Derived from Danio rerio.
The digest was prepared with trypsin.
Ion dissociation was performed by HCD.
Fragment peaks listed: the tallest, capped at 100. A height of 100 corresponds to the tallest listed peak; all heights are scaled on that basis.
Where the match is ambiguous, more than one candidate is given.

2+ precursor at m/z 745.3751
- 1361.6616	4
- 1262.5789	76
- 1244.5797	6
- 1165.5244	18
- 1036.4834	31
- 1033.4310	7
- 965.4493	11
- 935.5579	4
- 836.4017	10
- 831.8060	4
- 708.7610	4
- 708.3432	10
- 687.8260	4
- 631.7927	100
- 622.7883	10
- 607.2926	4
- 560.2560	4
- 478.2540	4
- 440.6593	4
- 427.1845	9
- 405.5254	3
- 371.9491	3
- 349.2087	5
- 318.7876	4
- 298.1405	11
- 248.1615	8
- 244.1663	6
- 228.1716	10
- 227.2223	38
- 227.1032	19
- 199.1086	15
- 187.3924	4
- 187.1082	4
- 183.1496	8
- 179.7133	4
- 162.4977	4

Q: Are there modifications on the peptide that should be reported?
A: No reportable modification.

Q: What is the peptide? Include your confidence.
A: KVPEAEQTEETTK
How sure: very high
Also possible: none close

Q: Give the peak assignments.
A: 199.1086 -> internal-PE-CO | 227.1032 -> internal-PE | 228.1716 -> b2 | 248.1615 -> y2 | 298.1405 -> internal-PEA | 349.2087 -> y3 | 427.1845 -> internal-PEAE | 478.2540 -> y4 | 607.2926 -> y5 | 622.7883 -> y11-H2O^2+ | 631.7927 -> y11^2+ | 708.3432 -> y6 | 836.4017 -> y7 | 965.4493 -> y8 | 1036.4834 -> y9 | 1165.5244 -> y10 | 1262.5789 -> y11

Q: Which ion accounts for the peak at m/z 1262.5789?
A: It is y11 at m/z 1262.5789: the last 11 residues (PEAEQTEETTK), charge 1+.